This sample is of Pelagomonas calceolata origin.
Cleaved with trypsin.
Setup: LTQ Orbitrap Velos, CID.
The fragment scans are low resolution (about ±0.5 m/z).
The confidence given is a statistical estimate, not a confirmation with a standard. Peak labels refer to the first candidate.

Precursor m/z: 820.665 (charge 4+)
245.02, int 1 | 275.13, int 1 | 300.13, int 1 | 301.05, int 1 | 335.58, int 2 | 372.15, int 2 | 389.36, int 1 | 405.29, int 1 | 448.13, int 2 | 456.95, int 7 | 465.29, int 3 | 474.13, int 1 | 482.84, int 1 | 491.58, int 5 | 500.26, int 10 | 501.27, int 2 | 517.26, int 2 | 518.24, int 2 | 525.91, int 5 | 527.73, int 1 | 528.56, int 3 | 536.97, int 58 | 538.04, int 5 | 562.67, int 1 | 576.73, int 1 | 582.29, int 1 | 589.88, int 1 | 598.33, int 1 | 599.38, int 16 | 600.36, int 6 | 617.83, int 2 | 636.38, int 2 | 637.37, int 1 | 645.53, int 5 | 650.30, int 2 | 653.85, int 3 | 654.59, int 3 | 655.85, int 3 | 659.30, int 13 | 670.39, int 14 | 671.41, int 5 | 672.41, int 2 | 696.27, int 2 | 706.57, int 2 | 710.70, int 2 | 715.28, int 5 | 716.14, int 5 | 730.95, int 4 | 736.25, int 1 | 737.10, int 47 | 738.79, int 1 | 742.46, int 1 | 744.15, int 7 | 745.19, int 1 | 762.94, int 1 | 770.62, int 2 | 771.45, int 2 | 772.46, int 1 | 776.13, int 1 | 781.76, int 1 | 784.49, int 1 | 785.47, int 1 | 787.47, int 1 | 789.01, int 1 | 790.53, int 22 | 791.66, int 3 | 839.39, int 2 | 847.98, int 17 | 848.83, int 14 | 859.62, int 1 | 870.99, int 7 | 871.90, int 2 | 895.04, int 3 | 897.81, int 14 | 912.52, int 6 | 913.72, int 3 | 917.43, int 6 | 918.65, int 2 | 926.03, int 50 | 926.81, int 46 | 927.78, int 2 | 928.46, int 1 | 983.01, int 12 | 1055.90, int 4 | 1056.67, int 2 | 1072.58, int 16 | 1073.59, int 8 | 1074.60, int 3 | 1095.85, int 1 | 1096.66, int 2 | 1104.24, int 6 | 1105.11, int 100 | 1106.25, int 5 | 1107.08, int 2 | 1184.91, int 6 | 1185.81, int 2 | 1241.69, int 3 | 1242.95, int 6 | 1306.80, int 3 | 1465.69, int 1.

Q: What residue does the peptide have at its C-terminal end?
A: R (arginine).

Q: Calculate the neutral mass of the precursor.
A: Multiplying (m/z − 1.00728) by 4 gives a neutral mass of 3278.631 Da.

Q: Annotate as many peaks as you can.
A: 525.91 y7²⁺, 1306.80 y9 +QQ, 653.85 y9²⁺, 790.53 y11²⁺ +C(cam)L, 847.98 y12²⁺ +D, 897.81 y13²⁺ +V, 926.03 y14²⁺ +G, 737.10 y17³⁺ +PFL, 1241.69 y19²⁺ +NC(cam), 372.15 b2 +(tmt)-AA, 500.26 b3 +Q, 599.38 b4 +V, 670.39 b5 +A, 912.52 b7 +QN, 1072.58 b8 +C(cam), 536.97 b8²⁺, 659.30 b10²⁺ +PF, 501.27 b3+i, 600.36 b4+i, 671.41 b5+i, 1073.59 b8+i

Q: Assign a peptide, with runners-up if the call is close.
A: (tmt)-AAQVAQNC(cam)PFLGVDC(cam)LQQGTNDMK(tmt)R
Confidence in the match: secure, 99%